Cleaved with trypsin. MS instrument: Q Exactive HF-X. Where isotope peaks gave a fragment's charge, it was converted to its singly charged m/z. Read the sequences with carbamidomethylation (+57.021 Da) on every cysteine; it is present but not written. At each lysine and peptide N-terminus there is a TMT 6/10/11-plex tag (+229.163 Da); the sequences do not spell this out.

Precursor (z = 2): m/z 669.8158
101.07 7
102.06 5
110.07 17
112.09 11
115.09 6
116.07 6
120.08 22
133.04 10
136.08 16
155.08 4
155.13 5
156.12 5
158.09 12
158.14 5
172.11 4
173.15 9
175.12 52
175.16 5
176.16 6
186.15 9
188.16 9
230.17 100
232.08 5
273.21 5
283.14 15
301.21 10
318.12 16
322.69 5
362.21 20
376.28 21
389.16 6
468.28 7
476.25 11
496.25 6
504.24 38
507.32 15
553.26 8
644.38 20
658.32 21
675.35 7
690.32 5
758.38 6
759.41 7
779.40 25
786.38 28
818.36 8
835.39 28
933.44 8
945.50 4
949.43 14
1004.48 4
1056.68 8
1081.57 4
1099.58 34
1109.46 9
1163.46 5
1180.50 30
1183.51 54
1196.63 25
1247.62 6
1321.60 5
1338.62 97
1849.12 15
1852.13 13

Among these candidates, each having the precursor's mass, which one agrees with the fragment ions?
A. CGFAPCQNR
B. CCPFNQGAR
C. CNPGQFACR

The answer is C.

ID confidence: near certain, 99%
Annotation: imm Q = 101.07, imm R-NH3 = 112.09, imm F = 120.08, imm C(cam) = 133.04, y1-NH3 = 158.09, y1 = 175.12, cleaved tag = 230.17, internal PGQ = 283.14, y2-NH3 = 318.12, a1 = 362.21, y3-NH3 = 389.16, a2 = 476.25, b2 = 504.24, y4 = 553.26, b4 = 658.32, a5 = 758.38, b5 = 786.38, y7-NH3 = 818.36, y7 = 835.39, y8 = 949.43, b7 = 1004.48, precursor = 1338.62